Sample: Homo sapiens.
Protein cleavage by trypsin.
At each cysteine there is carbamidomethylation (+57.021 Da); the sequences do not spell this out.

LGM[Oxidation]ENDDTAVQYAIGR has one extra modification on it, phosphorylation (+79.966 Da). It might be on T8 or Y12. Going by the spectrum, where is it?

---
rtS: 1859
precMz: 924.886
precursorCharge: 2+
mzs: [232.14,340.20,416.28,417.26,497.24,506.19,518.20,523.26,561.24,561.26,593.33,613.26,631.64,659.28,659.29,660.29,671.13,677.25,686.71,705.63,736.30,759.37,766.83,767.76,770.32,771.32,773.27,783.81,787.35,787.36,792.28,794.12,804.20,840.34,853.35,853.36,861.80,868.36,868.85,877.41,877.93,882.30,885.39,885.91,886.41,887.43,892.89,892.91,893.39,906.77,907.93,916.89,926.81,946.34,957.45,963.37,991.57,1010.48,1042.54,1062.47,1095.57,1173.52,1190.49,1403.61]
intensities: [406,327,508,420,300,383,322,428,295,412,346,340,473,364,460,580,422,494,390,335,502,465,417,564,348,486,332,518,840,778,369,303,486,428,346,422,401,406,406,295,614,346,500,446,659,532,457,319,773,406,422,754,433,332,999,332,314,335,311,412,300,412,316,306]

Modification site Y12, peptide LGM[Oxidation]ENDDTAVQY[Phospho]AIGR. Y12, not T8, is consistent with y6 at 787.35, y7 at 886.41 and y8 at 957.45.

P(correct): 90%
Assignments: y2 at 232.14, b5-CH4SO at 497.24, b5 at 561.24, y5 at 659.29, y6-NH3 at 770.32, b7-H2O at 773.27, y6 at 787.35, y15^2 at 868.36, y7 at 886.41, prec-CH4SO^2 at 892.89, prec-CH4SO^2 M+1 at 893.39, b9-NH3 at 946.34, y8 at 957.45, b9 at 963.37, y10 at 1173.52, b11 at 1190.49